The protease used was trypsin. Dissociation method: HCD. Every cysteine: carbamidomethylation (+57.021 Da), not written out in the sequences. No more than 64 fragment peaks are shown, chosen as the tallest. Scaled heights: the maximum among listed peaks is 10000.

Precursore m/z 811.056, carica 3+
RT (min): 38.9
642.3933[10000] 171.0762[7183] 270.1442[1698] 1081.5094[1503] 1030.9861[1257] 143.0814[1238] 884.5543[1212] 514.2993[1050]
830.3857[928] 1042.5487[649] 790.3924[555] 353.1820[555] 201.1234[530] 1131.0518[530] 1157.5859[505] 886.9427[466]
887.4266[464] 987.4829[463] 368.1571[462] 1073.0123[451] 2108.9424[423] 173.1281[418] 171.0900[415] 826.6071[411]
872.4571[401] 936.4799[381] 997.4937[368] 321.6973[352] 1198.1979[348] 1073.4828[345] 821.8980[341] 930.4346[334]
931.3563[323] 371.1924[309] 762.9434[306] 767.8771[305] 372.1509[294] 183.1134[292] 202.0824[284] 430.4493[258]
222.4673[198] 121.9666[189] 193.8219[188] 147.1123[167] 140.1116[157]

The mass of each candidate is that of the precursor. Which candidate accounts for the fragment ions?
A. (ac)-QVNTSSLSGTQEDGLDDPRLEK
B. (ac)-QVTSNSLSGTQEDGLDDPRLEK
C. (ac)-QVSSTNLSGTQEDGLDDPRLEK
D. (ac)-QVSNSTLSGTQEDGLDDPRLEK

(ac)-QVTSNSLSGTQEDGLDDPRLEK, option B. Match counts for b and y ions: 13 for A, 16 for B, 12 for C and 12 for D.

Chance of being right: 99%
Identified fragments: a1 at 143.0814 | y1 at 147.1123 | b1 at 171.0762 | internal-VT-CO at 173.1281 | internal-VT-H2O at 183.1134 | internal-VT at 201.1234 | internal-SN at 202.0824 | b2 at 270.1442 | y5++ at 321.6973 | b3-H2O at 353.1820 | b3 at 371.1924 | y5 at 642.3933 | y15++ at 830.3857 | y7 at 872.4571 | y16++ at 886.9427 | y17++ at 930.4346 | y18++ at 987.4829 | y19++ at 1030.9861 | y9 at 1042.5487 | y20-NH3++ at 1073.0123 | y20++ at 1081.5094 | y21++ at 1131.0518 | y10 at 1157.5859